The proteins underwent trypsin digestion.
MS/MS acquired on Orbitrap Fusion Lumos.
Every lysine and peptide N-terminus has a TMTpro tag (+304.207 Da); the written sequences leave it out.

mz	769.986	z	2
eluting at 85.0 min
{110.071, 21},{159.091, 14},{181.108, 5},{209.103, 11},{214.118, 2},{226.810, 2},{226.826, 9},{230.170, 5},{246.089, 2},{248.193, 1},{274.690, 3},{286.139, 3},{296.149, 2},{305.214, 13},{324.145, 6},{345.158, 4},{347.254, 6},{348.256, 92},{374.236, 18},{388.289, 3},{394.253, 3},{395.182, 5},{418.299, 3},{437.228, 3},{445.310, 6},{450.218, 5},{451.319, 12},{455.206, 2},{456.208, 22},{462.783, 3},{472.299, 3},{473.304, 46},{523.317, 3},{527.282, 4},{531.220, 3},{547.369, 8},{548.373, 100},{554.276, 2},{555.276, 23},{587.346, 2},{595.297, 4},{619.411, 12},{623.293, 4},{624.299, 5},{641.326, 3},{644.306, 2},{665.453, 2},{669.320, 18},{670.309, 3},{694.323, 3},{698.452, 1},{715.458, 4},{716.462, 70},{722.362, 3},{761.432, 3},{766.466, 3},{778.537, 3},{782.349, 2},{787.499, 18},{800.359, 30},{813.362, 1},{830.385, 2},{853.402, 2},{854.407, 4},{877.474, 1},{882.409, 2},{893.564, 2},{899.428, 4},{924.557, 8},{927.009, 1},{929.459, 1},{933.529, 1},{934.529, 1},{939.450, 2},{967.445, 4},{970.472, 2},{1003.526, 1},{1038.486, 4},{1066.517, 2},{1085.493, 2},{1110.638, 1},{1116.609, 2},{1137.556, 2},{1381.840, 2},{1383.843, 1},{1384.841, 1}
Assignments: 451.319 [y1], 665.453 [y3], 778.537 [y4], 893.564 [y5], 418.299 [b1], 761.432 [b4], 305.214 [cleaved tag]
Candidate sequences:
* LLDN[Deamidated]LLTK - possible
Precursor neutral mass: 1537.957 Da